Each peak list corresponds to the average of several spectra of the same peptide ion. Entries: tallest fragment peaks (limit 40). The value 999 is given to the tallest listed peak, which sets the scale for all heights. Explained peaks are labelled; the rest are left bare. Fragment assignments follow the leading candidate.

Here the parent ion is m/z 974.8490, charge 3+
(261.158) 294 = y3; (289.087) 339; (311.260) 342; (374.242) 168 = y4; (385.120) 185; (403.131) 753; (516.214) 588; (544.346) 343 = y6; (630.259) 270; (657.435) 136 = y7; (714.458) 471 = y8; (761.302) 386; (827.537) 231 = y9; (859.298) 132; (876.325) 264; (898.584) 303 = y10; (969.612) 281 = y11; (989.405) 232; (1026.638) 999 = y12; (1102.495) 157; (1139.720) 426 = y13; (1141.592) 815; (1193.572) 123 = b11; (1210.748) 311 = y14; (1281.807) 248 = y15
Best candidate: NMDLLYMAAAVMM[Oxidation]GLAAIGAAIGIGILGGK
Chance of being right: 45%
Alternative assignments: NMDLLYMAAAVM[Oxidation]MGLAAIGAAIGIGILGGK, 30%; NMDLLYM[Oxidation]AAAVMMGLAAIGAAIGIGILGGK, 10%; NM[Oxidation]DLLYMAAAVMMGLAAIGAAIGIGILGGK, 5%
Protein match: ATP synthase subunit c (atpE, P68699); Protein positions: 5-34; Species: Escherichia coli

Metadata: The analysed material came from Escherichia coli. MS/MS fragmentation: HCD.